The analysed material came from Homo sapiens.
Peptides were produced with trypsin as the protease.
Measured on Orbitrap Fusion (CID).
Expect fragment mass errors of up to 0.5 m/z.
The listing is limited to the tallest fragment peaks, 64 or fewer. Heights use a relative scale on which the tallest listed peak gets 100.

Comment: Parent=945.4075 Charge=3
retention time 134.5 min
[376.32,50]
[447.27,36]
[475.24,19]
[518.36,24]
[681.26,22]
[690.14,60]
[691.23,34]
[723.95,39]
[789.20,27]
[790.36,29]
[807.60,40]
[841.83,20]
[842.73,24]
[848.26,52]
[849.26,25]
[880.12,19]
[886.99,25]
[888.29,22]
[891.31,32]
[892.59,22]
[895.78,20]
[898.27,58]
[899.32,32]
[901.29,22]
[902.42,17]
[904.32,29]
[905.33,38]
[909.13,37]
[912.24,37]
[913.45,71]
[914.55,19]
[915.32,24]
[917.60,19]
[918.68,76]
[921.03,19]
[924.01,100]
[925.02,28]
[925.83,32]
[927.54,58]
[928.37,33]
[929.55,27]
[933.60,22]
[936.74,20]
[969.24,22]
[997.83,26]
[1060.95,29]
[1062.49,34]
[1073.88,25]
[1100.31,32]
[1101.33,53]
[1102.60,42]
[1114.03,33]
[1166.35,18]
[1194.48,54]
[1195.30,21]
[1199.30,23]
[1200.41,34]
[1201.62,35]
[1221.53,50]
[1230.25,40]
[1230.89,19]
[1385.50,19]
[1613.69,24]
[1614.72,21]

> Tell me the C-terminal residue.
Lysine, K.

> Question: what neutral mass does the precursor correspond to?
Taking the proton mass 1.00728 off the m/z and then multiplying by 3 gives 2833.201 Da.

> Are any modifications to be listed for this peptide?
Modified: yes (a TMT 6/10/11-plex tag on the N-terminus, carbamidomethylation on C3, carbamidomethylation on C6, carbamidomethylation on C12, carbamidomethylation on C15 and a TMT 6/10/11-plex tag on K19).

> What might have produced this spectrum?
  [+229.1629]-MNC[+57.0215]NVC[+57.0215]DDFDLC[+57.0215]YGC[+57.0215]YAAK[+229.1629] [99%]

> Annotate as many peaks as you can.
376.32 y1
447.27 y2
518.36 y3
681.26 y4
898.27 y6
1221.53 y8
1100.31 y16^2
475.24 b2
848.26 b5
1385.50 b9
1613.69 b11
807.60 b11^2
969.24 b13^2
997.83 b14^2
1194.48 b17^2
1230.25 b18^2
849.26 b5 13C
899.32 y6 13C
1614.72 b11 13C

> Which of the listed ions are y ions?
y1, y2, y3, y4, y6, y8 and y16.